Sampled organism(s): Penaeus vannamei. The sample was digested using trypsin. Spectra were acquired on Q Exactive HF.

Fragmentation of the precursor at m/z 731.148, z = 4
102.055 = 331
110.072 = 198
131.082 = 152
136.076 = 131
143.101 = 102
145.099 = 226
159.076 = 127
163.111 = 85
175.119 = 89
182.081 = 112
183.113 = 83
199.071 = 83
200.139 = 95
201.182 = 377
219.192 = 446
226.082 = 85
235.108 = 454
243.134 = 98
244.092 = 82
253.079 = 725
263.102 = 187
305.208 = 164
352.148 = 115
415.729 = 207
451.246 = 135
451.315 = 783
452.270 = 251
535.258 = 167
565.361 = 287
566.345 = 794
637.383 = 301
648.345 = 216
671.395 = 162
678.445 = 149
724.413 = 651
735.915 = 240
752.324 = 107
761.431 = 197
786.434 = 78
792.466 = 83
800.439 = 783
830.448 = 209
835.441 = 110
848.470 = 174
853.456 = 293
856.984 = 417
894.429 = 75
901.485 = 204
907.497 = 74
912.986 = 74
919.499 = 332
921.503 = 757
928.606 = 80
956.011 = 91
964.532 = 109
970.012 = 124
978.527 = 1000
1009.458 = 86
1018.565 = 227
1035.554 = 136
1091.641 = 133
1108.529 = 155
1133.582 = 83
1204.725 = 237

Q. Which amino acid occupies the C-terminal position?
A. Lysine (K).

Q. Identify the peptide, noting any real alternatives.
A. [iTRAQ8plex]-FLLNEGLIHEELENIESADK[iTRAQ8plex]
Assignment confidence: 0.99

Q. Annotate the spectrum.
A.
mz,ion
978.527,b14^2
566.345,y2
451.315,y1
800.439,b11^2
921.503,b13^2
724.413,y4
856.984,b12^2
102.055,Imm-E
637.383,y3
853.456,y5
565.361,b2
735.915,b10^2
1204.725,b8
110.072,Imm-H
848.470,b12-17^2
671.395,b9^2
131.082,int. SA-28
678.445,b3
1091.641,b7
159.076,int. SA
970.012,b14-17^2
835.441,y5-18
243.134,int. EL
226.082,int. NE-18
244.092,int. NE
912.986,b13-17^2